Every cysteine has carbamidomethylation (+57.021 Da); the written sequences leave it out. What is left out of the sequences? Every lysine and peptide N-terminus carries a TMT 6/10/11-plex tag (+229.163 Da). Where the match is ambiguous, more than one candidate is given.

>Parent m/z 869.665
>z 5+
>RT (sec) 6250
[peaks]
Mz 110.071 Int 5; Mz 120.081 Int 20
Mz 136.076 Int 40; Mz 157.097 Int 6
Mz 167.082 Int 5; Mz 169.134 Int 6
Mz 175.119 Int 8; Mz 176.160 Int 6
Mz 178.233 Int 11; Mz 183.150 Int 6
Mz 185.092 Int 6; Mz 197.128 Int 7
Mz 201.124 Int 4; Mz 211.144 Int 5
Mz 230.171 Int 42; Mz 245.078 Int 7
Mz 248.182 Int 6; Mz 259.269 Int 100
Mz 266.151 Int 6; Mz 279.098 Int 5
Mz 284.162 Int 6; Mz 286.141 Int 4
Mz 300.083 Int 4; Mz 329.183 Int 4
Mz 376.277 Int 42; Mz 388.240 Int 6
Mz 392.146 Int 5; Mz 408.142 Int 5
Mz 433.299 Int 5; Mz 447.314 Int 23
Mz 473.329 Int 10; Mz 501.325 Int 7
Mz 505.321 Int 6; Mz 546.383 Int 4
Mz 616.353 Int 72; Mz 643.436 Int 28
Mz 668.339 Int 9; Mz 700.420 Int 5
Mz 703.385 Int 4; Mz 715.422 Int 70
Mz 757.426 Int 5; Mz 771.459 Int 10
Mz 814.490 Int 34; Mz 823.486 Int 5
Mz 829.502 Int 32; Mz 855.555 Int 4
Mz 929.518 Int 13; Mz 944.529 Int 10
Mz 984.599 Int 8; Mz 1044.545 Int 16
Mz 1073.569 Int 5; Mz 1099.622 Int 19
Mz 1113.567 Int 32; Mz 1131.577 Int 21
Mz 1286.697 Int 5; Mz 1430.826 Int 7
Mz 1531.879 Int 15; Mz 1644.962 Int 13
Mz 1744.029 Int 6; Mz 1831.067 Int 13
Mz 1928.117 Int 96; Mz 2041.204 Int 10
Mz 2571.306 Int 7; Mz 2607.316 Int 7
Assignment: SALDVVDDSYANGIYDEFVIPSVITKEN(deam)GEPVAK selected as M+1
Est. probability: 65%
Not ruled out: SALDVVDDSYAN(deam)GIYDEFVIPSVITKEN(deam)GEPVAK 20%; none of these 15%
Either deamidation, or the instrument picked a heavier isotope.
Species: Bacillus subtilis
Peak identities for the leading candidate: 120.081: F immonium | 136.076: Y immonium | 157.097: internal-PS-CO | 167.082: internal-PS-H2O | 169.134: internal-PV-CO | 183.150: internal-IP-CO | 185.092: internal-PS | 197.128: internal-PV | 211.144: internal-IP | 230.171: tag ion | 245.078: internal-DE | 266.151: internal-PSV-H2O | 279.098: internal-YD | 284.162: internal-PSV | 376.277: y1 | 388.240: b2 | 392.146: internal-DEF | 408.142: internal-YDE | 447.314: y2 | 473.329: a3 | 501.325: b3 | 546.383: y3 | 616.353: b4 | 643.436: y4 | 703.385: internal-TKEN(deam) | 715.422: b5 | 814.490: b6 | 829.502: y6 | 855.555: internal-PSVITK | 929.518: b7 | 944.529: y7 | 1044.545: b8 | 1073.569: y8 | 1113.567: b9-H2O | 1131.577: b9 | 1430.826: y9 | 1531.879: y10 | 1644.962: y11 | 1744.029: y12 | 1831.067: y13 | 1928.117: y14 | 2041.204: y15

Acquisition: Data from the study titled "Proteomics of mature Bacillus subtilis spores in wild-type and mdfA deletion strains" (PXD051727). Material from Bacillus subtilis PY79 was analysed. Conditions of this sample: strain: PY79; material: mature spores; extract: high pH reversed-phase peptide fraction; fraction: 3. The protein sample was treated with trypsin for digestion. Measured on Orbitrap Fusion.